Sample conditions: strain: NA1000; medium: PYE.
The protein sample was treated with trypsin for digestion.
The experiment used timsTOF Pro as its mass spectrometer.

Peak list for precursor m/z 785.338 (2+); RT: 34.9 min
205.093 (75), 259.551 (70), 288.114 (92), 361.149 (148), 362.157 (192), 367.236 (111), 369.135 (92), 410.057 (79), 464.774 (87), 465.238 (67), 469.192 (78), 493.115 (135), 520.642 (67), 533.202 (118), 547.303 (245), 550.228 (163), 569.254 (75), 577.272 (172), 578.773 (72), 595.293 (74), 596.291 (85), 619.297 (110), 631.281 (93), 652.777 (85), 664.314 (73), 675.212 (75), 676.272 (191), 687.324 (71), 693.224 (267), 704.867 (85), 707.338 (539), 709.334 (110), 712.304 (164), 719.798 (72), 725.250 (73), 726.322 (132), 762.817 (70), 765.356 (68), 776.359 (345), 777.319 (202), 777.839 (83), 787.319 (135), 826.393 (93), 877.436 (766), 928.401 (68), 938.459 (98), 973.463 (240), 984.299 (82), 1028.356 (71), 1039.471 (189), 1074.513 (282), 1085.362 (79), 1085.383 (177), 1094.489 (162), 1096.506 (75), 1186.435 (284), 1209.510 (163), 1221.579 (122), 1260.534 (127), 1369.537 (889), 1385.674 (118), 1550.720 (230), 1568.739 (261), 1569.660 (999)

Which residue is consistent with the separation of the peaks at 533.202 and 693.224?
For a gap of 160.022, the match is cysteine (C) with carbamidomethylation, with residue mass 160.031.

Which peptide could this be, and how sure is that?
SLC(cam)DGC(cam)GLC(cam)C(cam)LVR (prob. 99%)

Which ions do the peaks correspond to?
1569.660 -> precursor | 1369.537 -> y11 | 877.436 -> y7 | 707.338 -> y5 | 693.224 -> b6 | 547.303 -> y4 | 676.272 -> y11-H2O²⁺ | 1209.510 -> y10 | 1094.489 -> y9 | 361.149 -> b3 | 493.115 -> internal-C(cam)DGC(cam) | 533.202 -> b5 | 675.212 -> b6-H2O